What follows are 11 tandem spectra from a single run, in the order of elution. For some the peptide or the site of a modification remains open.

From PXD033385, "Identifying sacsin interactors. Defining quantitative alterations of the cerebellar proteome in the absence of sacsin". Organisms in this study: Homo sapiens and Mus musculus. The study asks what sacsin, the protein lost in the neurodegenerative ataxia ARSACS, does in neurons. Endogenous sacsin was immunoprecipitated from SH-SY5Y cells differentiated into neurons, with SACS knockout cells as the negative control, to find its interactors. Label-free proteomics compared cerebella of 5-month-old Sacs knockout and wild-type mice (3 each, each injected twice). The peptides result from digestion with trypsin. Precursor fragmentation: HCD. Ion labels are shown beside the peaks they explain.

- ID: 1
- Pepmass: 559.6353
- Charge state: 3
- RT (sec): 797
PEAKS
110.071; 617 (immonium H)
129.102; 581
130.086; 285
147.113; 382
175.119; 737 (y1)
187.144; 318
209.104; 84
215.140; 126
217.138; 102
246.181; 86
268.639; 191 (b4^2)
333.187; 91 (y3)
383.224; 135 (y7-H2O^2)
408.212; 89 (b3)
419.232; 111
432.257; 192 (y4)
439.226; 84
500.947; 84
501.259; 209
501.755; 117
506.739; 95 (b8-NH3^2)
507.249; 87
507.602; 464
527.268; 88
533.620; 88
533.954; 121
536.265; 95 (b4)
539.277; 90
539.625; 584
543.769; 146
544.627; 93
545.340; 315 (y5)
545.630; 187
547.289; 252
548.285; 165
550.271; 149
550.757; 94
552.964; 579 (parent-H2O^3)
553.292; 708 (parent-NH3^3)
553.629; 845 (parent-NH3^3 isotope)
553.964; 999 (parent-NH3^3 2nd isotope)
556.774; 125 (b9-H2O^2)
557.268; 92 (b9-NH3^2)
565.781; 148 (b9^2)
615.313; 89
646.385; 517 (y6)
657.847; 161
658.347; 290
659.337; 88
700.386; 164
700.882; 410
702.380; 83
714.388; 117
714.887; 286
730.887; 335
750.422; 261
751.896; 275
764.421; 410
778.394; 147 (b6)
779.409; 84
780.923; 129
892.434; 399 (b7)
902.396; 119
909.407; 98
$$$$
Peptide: RNHQLENHTIVGTR with an M+2 precursor
Certainty: very high, 99%
Modified residues: none
Theoretical neutral mass: 1673.8710 Da
From protein: Ankyrin repeat and sterile alpha motif domain-containing protein 1B (Anks1b, Q8BIZ1)
Measured neutral mass: 1675.884 Da (M+2 peak)
Order taken from the database: R1-H3, L5-E6, G12-T13

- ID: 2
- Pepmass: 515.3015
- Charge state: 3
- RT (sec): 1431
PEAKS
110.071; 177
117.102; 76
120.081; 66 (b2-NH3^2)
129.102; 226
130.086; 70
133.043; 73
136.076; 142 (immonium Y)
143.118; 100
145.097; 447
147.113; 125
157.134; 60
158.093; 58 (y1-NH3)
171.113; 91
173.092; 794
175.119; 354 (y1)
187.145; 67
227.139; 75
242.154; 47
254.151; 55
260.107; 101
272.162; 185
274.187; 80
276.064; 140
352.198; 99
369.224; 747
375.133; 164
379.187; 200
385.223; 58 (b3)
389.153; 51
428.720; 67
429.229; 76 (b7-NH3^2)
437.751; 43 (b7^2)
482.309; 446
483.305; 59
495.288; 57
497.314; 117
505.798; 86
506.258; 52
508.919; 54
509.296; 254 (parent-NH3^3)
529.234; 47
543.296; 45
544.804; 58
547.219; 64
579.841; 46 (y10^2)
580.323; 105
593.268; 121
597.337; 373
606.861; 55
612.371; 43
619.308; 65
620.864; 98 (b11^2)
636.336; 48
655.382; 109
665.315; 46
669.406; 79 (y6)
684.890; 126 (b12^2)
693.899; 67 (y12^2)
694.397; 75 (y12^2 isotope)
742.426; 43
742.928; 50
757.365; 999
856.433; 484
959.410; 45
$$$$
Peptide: RVEYAVRGPIVQR with an M+1 precursor
Certainty: high, 85%
Modified residues: none
Theoretical neutral mass: 1541.8790 Da
Measured neutral mass: 1542.883 Da (M+1 peak)
Order taken from the database: V2-E3, Y4-R7, G8-V11

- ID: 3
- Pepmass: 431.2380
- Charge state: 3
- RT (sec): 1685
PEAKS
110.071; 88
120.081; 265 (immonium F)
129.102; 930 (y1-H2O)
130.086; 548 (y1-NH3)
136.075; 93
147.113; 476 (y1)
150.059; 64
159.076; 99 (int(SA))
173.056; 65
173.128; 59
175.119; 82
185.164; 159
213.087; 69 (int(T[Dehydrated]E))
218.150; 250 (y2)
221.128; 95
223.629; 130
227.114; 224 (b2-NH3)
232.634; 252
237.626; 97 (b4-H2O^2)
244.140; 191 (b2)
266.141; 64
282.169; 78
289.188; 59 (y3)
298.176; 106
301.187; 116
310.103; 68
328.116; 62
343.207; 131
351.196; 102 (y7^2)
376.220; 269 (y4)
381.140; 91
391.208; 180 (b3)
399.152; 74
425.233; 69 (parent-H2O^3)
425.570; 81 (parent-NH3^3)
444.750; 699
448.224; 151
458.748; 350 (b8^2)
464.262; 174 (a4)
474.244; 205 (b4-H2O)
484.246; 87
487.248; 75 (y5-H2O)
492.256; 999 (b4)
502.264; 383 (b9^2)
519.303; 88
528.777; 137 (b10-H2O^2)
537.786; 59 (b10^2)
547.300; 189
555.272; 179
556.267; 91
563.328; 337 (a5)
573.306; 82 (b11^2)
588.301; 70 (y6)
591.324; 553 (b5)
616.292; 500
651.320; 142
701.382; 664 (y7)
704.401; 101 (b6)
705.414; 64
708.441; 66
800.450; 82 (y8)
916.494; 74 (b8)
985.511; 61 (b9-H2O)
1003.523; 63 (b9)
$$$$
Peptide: SRFTVLT[Dehydrated]ESAAK
Certainty: moderate, 65%
Other contenders: SRFTVLTE[Dehydrated]SAAK, very low, 25%
Measured neutral mass: 1290.692 Da

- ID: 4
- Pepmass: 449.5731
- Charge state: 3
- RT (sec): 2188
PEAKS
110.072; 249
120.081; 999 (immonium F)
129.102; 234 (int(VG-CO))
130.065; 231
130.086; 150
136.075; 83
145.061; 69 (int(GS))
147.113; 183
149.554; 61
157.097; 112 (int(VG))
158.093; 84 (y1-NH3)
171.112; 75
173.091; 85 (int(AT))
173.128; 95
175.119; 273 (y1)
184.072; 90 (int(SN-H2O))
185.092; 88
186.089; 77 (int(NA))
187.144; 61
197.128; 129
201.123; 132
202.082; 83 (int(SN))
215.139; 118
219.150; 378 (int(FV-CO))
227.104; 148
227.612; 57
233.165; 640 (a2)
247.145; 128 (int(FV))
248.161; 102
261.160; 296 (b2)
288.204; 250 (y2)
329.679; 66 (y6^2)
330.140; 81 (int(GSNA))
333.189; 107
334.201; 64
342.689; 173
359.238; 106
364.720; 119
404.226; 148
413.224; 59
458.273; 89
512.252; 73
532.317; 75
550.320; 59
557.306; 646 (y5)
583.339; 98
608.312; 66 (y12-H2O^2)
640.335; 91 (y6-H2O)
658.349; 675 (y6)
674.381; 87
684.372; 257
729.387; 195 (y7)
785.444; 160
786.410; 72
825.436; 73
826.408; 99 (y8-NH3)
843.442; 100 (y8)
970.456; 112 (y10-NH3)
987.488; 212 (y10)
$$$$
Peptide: IFVGSNATGT[Dehydrated]ELR
Certainty: moderate, 65%
Other contenders: IFVGSNATGTE[Dehydrated]LR, very low, 25%
Measured neutral mass: 1345.697 Da

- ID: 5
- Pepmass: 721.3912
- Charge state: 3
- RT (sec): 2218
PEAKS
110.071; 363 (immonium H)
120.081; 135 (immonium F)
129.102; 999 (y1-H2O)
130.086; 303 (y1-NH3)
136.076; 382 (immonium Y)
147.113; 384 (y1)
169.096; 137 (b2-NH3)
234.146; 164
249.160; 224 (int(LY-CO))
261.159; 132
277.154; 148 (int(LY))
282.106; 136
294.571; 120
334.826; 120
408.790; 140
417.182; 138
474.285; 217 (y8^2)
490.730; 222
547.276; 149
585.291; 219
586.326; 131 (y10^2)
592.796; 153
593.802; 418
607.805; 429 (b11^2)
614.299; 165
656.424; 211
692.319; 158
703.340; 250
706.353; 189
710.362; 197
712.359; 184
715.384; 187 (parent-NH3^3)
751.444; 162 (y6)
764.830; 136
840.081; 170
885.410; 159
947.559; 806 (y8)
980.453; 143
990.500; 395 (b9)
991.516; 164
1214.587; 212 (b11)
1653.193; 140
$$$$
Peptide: KGTFRDLGDSHPVLYQSLK with an M+1 precursor
Certainty: low, 60%
Measured neutral mass: 2161.152 Da (M+1 peak)

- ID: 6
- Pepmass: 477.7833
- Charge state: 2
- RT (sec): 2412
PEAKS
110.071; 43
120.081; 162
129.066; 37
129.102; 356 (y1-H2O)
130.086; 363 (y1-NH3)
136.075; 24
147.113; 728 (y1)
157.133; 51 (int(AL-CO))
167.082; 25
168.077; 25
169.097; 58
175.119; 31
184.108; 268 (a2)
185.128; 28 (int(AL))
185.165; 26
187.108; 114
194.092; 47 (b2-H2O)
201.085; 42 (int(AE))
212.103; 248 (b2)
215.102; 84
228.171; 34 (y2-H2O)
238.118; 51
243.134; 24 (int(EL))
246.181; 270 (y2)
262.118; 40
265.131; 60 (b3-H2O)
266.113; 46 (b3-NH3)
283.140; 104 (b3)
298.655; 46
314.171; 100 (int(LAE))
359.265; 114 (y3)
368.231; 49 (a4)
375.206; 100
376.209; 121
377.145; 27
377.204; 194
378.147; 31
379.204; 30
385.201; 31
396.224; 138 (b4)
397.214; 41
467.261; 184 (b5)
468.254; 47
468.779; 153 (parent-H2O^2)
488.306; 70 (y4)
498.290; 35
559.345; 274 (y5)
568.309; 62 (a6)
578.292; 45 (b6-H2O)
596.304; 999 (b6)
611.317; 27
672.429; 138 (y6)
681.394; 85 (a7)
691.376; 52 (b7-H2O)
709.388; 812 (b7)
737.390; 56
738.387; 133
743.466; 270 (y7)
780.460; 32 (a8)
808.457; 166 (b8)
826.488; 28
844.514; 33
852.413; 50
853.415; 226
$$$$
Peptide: QT[Dehydrated]ALAELVK
Certainty: high, 85%
Modified residues: dehydration on T2
Theoretical neutral mass: 953.5546 Da
Mass error: -2.7 ppm
From protein: Albumin (Alb, P07724)
Measured neutral mass: 953.552 Da
Order taken from the database: Q1-T2

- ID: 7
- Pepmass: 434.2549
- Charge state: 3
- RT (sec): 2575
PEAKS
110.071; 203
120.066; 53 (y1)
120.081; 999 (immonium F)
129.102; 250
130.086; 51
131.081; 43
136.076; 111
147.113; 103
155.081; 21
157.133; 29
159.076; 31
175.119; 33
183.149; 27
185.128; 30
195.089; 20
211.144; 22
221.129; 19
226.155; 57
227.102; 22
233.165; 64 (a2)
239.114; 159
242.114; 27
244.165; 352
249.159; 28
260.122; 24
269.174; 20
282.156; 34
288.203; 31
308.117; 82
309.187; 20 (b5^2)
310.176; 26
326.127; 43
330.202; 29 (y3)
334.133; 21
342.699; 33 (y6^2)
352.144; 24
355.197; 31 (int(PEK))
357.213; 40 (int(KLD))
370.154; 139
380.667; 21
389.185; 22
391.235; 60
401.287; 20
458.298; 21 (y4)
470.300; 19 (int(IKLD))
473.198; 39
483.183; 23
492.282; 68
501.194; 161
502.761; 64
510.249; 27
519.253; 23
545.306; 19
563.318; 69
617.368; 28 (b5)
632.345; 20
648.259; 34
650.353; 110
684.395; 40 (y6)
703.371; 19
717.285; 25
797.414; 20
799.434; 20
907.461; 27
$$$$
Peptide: FIKLDPEKPLT
Certainty: low, 60%
Measured neutral mass: 1299.743 Da

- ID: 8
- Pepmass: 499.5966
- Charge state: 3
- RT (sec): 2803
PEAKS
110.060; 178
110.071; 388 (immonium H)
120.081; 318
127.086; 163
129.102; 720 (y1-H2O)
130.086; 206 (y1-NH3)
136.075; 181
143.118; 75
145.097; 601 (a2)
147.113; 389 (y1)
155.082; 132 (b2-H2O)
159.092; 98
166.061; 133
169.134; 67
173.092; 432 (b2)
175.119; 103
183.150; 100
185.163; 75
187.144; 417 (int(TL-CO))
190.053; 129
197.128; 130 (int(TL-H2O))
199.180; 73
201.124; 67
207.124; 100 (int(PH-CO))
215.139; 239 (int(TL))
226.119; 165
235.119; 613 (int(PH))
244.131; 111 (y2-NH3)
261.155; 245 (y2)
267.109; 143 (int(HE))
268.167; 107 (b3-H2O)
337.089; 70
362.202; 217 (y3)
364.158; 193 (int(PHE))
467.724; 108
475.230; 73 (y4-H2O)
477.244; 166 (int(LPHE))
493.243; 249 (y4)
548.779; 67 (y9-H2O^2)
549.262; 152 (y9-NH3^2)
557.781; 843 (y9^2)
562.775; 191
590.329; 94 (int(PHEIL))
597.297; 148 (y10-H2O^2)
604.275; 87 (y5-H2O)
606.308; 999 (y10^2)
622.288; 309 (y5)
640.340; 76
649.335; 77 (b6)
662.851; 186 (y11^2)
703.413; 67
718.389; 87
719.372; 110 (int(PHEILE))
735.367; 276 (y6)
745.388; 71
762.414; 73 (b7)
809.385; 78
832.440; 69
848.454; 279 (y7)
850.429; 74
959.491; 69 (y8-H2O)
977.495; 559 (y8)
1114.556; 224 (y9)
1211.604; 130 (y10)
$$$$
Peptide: ATLPHEILEMTNK
Certainty: very high, 99%
Modified residues: none
Theoretical neutral mass: 1495.7705 Da
Mass error: -1.7 ppm
Measured neutral mass: 1495.768 Da
Order taken from the database: A1-T2

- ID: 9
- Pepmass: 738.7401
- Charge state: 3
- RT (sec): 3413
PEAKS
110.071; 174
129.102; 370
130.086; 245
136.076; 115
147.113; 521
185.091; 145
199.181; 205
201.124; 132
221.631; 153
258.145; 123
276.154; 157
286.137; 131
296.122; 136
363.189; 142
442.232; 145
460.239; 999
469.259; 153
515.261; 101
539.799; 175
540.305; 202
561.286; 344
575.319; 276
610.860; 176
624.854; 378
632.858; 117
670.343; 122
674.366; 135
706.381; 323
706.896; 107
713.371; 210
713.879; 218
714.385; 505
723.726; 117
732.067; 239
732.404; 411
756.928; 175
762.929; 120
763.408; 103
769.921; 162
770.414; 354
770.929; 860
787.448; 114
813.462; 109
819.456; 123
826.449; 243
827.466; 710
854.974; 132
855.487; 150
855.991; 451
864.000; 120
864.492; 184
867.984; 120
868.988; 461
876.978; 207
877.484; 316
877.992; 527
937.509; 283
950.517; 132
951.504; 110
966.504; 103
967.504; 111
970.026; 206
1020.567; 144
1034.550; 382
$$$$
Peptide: no peptide assigned
Measured neutral mass: 2213.198 Da

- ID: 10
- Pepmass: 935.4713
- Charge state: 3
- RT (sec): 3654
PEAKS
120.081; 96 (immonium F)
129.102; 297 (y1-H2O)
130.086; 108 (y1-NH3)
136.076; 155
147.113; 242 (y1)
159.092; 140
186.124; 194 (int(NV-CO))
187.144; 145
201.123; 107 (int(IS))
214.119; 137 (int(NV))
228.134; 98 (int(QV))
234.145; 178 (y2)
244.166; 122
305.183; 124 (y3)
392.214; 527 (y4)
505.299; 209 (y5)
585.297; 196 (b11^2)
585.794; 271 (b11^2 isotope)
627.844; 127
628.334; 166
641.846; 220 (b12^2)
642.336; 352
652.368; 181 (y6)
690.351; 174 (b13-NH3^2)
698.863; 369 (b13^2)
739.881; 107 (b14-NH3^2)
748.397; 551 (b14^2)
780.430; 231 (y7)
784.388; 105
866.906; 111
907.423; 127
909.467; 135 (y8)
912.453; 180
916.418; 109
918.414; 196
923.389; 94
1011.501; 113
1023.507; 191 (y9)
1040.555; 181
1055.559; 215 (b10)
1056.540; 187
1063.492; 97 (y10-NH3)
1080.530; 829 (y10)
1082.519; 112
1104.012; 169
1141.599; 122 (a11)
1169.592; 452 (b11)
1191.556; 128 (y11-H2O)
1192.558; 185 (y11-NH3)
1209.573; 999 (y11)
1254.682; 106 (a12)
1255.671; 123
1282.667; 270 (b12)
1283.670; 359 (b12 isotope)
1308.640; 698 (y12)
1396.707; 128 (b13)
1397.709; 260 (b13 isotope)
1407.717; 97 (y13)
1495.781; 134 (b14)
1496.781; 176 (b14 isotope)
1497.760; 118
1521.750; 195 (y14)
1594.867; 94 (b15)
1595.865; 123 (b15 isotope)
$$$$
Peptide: SGIQVRLGEDNINVVEGNEQFISASK with an M+1 precursor
Certainty: high, 90%
Modified residues: none
Theoretical neutral mass: 2802.4148 Da
From protein: Serine protease 1 (PRSS1, P00760)
Measured neutral mass: 2803.392 Da (M+1 peak)
Order taken from the database: S1-D10

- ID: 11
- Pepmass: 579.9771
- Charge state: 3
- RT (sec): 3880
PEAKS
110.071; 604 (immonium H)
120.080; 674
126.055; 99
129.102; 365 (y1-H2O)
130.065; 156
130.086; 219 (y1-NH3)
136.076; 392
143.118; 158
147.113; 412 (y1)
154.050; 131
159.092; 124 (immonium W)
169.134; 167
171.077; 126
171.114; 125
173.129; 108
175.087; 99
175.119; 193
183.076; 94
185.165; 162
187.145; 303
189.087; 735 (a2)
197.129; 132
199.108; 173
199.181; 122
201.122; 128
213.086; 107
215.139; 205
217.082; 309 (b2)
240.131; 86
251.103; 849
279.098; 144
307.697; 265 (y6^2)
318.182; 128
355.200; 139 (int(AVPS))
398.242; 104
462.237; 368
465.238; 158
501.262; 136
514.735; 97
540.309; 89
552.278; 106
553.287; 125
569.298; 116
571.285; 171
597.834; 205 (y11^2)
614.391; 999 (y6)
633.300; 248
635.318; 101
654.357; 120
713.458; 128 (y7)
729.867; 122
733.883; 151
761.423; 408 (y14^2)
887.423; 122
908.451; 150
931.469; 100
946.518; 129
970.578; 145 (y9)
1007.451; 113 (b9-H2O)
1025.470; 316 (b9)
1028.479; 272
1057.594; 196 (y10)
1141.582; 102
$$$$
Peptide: SEDVLHSWAVPSLGLK
Certainty: high, 90%
Modified residues: none
Theoretical neutral mass: 1736.9097 Da
Mass error: -0.2 ppm
Measured neutral mass: 1736.909 Da
Order taken from the database: S1-E2, D3-L5, W8-A9, P11-L15